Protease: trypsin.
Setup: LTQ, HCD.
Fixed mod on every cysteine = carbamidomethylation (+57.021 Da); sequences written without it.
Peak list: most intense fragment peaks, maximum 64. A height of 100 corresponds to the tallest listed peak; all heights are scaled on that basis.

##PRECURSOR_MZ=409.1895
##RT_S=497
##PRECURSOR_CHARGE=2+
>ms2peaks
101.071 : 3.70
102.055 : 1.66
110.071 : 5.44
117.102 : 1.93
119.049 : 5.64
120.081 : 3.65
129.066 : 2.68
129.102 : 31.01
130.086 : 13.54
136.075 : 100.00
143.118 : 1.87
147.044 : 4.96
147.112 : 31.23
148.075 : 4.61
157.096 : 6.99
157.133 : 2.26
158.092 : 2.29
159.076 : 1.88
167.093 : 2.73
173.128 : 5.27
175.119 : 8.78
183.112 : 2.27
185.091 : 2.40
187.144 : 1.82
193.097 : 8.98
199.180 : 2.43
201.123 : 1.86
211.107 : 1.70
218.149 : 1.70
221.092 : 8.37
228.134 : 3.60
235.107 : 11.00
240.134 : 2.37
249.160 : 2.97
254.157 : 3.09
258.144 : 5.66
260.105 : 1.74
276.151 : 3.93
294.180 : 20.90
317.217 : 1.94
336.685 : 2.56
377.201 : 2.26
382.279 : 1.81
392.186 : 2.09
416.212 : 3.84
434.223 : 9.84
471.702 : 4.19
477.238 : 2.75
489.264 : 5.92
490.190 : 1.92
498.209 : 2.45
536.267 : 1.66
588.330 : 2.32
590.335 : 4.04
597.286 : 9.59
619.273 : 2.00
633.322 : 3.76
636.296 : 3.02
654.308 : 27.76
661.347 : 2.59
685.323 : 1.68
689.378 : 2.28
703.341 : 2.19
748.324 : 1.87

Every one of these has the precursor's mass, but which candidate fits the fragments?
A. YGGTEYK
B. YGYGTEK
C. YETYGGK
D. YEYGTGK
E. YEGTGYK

Best fit: B
b and y ions that find a matching peak: 4 for A, 7 for B, 2 for C, 2 for D and 2 for E.

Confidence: 99%
Explained peaks: 102.055 -> imm. E | 129.102 -> y1-H2O | 130.086 -> y1-NH3 | 136.075 -> imm. Y | 147.112 -> y1 | 159.076 -> internal GT | 193.097 -> a2 | 221.092 -> b2 | 258.144 -> y2-H2O | 276.151 -> y2 | 377.201 -> y3 | 416.212 -> y4-H2O | 434.223 -> y4 | 597.286 -> y5 | 636.296 -> y6-H2O | 654.308 -> y6